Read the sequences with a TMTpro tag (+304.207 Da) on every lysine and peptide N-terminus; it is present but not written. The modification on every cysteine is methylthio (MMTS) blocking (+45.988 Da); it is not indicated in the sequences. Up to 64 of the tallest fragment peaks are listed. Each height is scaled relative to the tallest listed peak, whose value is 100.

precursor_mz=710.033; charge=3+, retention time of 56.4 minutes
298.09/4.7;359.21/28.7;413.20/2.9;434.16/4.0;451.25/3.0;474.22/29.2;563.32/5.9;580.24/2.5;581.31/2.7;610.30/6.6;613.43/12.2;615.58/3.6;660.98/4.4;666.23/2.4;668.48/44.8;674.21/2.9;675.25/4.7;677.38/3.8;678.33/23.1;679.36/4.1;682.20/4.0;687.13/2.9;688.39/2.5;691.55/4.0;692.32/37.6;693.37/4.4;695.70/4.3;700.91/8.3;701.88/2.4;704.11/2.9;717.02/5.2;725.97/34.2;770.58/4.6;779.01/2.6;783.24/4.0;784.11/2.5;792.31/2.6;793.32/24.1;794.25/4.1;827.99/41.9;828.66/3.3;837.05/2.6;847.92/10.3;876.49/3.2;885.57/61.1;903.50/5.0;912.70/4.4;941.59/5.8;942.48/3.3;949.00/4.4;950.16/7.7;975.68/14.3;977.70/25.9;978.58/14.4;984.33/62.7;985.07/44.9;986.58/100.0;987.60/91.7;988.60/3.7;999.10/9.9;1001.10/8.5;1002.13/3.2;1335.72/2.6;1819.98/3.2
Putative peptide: EEDDKWQDDLAR (prob. 0.99)
Mods: only the fixed ones
Chemical formula: C79[13C]14H144N20[15N]4O32
Calculated monoisotopic mass: 2127.0730 Da
Matched intensity: 43%
Bond coverage: 9 of 11
Observed mass: 2127.077 Da
Marked peaks:
y3 359.21
y4 474.22
y7 903.50
y8 1335.72
y8++ 668.48
y9++ 725.97
y10++ 783.24
y11++ 847.92
b1 434.16
b2 563.32
b3 678.33
b4 793.32
b5++ 613.43
b7++ 770.58
b8++ 827.99
b9++ 885.57
b11++ 977.70
y9-H2O++ 717.02
b9-H2O++ 876.49
p-H2O+++ 704.11
b3 13C 679.36
b4 13C 794.25

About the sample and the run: Taxon: Homo sapiens. Recorded for this sample: strain: neuroblastoma cell line expressing inducible ALK-BirA*; material: cells; extract: streptavidin pull-down of biotinylated proteins. Digestion protease: trypsin. Run on Orbitrap Fusion Lumos, fragmented with CID. The fragment scans are low resolution (about ±0.5 m/z).